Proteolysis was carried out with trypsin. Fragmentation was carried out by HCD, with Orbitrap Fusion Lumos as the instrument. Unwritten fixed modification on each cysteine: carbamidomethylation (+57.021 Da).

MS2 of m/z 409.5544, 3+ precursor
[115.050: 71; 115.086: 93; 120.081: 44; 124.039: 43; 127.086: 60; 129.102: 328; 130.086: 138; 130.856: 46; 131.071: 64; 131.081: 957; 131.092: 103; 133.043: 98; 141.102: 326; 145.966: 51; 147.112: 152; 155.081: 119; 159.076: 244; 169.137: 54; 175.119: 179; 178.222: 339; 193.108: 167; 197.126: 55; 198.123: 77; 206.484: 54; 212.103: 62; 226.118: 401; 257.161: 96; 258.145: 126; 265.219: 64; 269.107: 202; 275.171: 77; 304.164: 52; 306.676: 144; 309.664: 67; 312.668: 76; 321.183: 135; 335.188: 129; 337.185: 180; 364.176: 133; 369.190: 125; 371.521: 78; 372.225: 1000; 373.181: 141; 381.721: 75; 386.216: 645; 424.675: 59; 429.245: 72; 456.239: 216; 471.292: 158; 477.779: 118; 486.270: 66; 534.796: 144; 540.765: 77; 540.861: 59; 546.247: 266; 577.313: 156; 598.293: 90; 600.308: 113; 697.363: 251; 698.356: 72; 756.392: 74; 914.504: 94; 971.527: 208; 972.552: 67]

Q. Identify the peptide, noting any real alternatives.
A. SAPGGGSK(+114.04)VPQK (confidence 0.99)

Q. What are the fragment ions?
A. 147.112 y1, 275.171 y2, 372.225 y3, 471.292 y4, 429.245 y7^2, 914.504 y8, 971.527 y9, 486.270 y9^2, 534.796 y10^2, 159.076 b2, 129.102 y1-18, 130.086 y1-17, 257.161 y2-18, 258.145 y2-17, 131.081 a2, 212.103 internal-PGG, 226.118 internal-APG, 598.293 internal-PGGGSK(+114.04)

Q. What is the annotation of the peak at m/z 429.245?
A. The annotation at m/z 429.245 is y7^2, which stands for the last 7 residues (GSKVPQK), charge 2+.

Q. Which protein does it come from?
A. Nucleophosmin (NPM1, P06748), residues 143 to 154.